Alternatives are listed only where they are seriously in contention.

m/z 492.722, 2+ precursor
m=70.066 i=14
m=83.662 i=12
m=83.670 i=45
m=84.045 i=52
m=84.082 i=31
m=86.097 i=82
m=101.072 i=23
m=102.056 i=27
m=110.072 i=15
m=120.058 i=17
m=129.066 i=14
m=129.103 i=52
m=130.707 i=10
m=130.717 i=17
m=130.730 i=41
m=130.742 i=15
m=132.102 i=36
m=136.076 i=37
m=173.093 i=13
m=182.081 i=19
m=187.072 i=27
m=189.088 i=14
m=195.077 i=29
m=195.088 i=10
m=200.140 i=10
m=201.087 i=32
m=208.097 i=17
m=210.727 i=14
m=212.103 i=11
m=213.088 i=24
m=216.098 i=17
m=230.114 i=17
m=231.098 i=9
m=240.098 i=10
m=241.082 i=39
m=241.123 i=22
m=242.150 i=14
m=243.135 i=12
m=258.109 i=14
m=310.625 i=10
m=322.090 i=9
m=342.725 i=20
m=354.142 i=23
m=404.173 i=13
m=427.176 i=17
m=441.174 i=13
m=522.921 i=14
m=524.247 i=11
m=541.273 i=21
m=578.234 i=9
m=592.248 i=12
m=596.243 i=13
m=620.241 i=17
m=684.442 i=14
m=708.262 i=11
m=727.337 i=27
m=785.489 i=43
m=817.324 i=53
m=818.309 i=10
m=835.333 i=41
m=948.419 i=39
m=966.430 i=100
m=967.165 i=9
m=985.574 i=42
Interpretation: QEGEGHSQL [highly likely, 90%]
Mods: none; Formula: C39H61N13O17; Explained intensity: 34%; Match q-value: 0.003; Protein: General transcription factor 3C polypeptide 2 (GTF3C2, Q8WUA4); Protein's organism: Homo sapiens; Measured neutral mass: 983.429 Da
Interpreted peaks: 132.102 is y1, 541.273 is y5, 727.337 is y7, 258.109 is b2, 427.176 is b8²⁺, 242.150 is y2-H2O, 243.135 is y2-NH3, 524.247 is y5-NH3, 240.098 is b2-H2O, 241.082 is b2-NH3, 620.241 is b6-H2O, 310.625 is b6-H2O²⁺, 708.262 is b7-NH3, 354.142 is b7-H2O²⁺, 835.333 is b8-H2O, 101.072 is a1, 230.114 is a2, 84.045 is immonium E-H2O, 86.097 is immonium L/I, 102.056 is immonium E, 110.072 is immonium H

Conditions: In terms of species, the sample is from Homo sapiens. Experimental condition: material: xenograft tumor from NSG mouse; clinical group: acute myeloid leukemia; extract: MHC class I peptides. The samples were not digested with a protease. Which instrument? Q Exactive HF.